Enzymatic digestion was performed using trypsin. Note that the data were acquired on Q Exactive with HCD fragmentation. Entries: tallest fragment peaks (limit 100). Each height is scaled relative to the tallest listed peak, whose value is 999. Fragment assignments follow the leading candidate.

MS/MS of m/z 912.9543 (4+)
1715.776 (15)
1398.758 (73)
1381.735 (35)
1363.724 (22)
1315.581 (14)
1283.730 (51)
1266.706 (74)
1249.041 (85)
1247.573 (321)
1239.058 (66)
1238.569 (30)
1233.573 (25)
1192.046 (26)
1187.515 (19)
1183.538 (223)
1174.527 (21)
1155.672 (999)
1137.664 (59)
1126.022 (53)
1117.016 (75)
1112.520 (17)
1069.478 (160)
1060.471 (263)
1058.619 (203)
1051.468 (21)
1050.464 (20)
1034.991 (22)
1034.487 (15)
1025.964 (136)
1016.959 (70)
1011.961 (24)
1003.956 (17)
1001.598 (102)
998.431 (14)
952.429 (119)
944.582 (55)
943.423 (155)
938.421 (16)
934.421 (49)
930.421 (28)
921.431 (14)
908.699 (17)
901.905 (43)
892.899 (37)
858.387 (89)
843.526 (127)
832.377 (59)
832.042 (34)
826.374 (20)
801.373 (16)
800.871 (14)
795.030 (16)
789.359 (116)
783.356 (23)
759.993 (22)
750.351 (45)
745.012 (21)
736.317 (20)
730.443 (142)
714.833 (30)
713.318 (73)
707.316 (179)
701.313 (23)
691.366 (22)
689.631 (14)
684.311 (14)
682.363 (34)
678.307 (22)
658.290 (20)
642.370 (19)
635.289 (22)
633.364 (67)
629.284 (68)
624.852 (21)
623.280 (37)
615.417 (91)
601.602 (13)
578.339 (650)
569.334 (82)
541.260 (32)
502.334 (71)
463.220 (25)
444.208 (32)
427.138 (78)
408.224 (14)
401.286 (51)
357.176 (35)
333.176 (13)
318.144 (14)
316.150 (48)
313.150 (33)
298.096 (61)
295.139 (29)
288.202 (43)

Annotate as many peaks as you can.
[(288.202, "y2"), (401.286, "y3"), (502.334, "y4"), (615.417, "y5"), (730.443, "y6"), (843.526, "y7"), (944.582, "y8"), (1001.598, "y9"), (1058.619, "y10"), (1155.672, "y11"), (578.339, "y11^2"), (1283.730, "y12"), (642.370, "y12^2"), (1398.758, "y13"), (298.096, "b2"), (427.138, "b3"), (1050.464, "b8"), (1187.515, "b9"), (1315.581, "b10"), (658.290, "b10^2"), (714.833, "b11^2"), (750.351, "b12^2"), (800.871, "b13^2"), (1715.776, "b14"), (858.387, "b14^2"), (901.905, "b15^2"), (601.602, "b15^3"), (952.429, "b16^2"), (635.289, "b16^3"), (1025.964, "b17^2"), (684.311, "b17^3"), (1069.478, "b18^2"), (713.318, "b18^3"), (1126.022, "b19^2"), (1183.538, "b20^2"), (789.359, "b20^3"), (1247.573, "b21^2"), (832.042, "b21^3"), (1137.664, "y11-18"), (569.334, "y11-18^2"), (1266.706, "y12-17"), (633.364, "y12-18^2"), (1381.735, "y13-17"), (691.366, "y13-17^2"), (892.899, "b15-18^2"), (943.423, "b16-18^2"), (1016.959, "b17-18^2"), (1060.471, "b18-18^2"), (1117.016, "b19-18^2"), (1174.527, "b20-18^2"), (1238.569, "b21-18^2"), (1239.058, "b21-17^2"), (908.699, "parent-17^4"), (313.150, "int PGGT"), (316.150, "int SLD"), (357.176, "int LDQ"), (444.208, "int SLDQ"), (463.220, "int FSLD"), (541.260, "int PGGTLD"), (801.373, "b13^2 13C"), (832.377, "b21^3 13C"), (1051.468, "b8 13C")]

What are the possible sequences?
C[+57.0215]HEPC[+57.0215]RPLHQLATDSTFSLDQPGGTLDLTLIR (very high)

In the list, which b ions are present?
b2, b3, b8, b9, b10, b11, b12, b13, b14, b15, b16, b17, b18, b19, b20 and b21.

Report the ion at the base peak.
You are looking at y11 at m/z 1155.672, which corresponds to the last 11 residues (PGGTLDLTLIR), charge 1+.

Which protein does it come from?
Transcription intermediary factor 1-beta (TRIM28, Q13263), residues 713 to 744.